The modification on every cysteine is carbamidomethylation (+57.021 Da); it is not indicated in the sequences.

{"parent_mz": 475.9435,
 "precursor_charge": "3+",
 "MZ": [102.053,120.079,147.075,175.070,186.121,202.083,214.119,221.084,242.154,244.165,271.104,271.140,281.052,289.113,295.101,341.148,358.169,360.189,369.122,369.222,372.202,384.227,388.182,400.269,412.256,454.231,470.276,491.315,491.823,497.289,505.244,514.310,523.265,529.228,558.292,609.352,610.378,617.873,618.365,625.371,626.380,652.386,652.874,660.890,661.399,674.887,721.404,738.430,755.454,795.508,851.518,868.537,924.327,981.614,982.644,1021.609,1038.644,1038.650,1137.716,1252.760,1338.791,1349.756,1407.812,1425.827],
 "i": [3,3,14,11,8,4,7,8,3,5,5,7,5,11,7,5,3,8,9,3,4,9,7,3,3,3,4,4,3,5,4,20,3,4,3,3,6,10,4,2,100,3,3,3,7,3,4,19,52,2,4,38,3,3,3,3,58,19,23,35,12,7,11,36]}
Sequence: SSNVGLIQLNRPK (99%)
Theoretical neutral mass: 1424.8100 Da; Precursor error: -0.9 ppm; Matched intensity: 73%; Bond coverage: 10 of 12; Neutral mass: 1424.809 Da; Order not shown by the fragments: Q8-L9, P12-K13
Identified fragments:
a2	147.075
b2	175.070
int SN	202.083
int NV	214.119
y2	244.165
b3-H2O	271.104
int NVG	271.140
b3	289.113
int SNVG	358.169
a4	360.189
int NVGL	384.227
b4	388.182
y3	400.269
int GLIQ	412.256
p-NH3 3+	470.276
y8 2+	491.315
y4-NH3	497.289
y4	514.310
b6	558.292
y5-NH3	610.378
y11-NH3 2+	617.873
y11 2+	626.380
y12-H2O 2+	660.890
y6-NH3	738.430
y6	755.454
y7-NH3	851.518
y7	868.537
y8	981.614
y9-NH3	1021.609
y9	1038.644
y10	1137.716
y12	1338.791
p	1425.827

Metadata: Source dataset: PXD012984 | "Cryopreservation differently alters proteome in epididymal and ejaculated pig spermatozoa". Material from Sus scrofa domesticus was analysed. Recorded for this sample: material: spermatozoa. Proteolytic enzyme: trypsin. Data were collected on TripleTOF 5600.